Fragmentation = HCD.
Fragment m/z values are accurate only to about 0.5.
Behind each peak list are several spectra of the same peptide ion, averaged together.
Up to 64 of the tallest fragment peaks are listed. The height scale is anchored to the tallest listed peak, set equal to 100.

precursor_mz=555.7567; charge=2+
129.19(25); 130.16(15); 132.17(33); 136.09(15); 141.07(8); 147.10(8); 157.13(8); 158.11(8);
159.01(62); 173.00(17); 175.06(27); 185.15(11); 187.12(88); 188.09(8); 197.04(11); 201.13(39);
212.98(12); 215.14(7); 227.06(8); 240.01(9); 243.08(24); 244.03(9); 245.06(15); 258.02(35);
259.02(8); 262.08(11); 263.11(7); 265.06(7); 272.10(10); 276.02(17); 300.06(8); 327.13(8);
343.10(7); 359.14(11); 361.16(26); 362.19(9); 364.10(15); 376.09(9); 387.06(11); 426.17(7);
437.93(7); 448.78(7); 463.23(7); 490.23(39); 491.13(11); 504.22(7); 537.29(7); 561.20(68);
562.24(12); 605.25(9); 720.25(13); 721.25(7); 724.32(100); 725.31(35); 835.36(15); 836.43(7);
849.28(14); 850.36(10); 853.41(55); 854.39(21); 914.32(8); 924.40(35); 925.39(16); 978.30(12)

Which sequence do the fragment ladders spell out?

A neutral mass of 1109.499 Da follows from the precursor at m/z 555.7567 with charge 2+.

y series, read from the C-terminus, beginning at water plus a proton (19.018):
y1 175.06: +156.04 = R
y2 262.08: +87.02 = S
y3 361.16: +99.08 = V
y4 490.23: +129.07 = E
y5 561.20: +70.97 = A
y6 724.32: +163.12 = Y
y7 853.41: +129.09 = E
y8 924.40: +70.99 = A
Whole peptide (MH+) minus the last y ion: 186.11 = a gap, perhaps W, or A + D, or E + G, or S + V

b series, reading in from the N-terminus, initial value a proton (1.007):
b? 187.12: +186.11 = a gap, perhaps W, or A + D, or E + G, or S + V
b? 258.02: +70.90 = A
b? 387.06: +129.04 = E
b? 849.28: +462.22 = a stretch that the mass alone does not identify
Remainder from the last b ion to MH+ minus water: 243.22 = a gap, perhaps D + K/Q, or E + N, or G + W, or R + S

From these steps alone: {186.11}AEYAEVSR.

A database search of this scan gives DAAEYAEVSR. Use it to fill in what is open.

- DA: calculated 186.064, observed 186.11
The peptide's calculated mass is 1109.499 Da.

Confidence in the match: very high
Ions assigned:
y1 175.06
y2 262.08
y3 361.16
y4 490.23
y5 561.20
y6 724.32
y7 853.41
y8 924.40
b2 187.12
b3 258.02
b4 387.06
b8 849.28
y1-H2O 157.13
y1-NH3 158.11
y2-NH3 245.06
y3-H2O 343.10
y7-H2O 835.36
b3-H2O 240.01
a2 159.01
a4 359.14
imm Y 136.09
y4 13C 491.13
y5 13C 562.24
y6 13C 725.31
b8 13C 850.36
y7 13C 854.39
y8 13C 925.39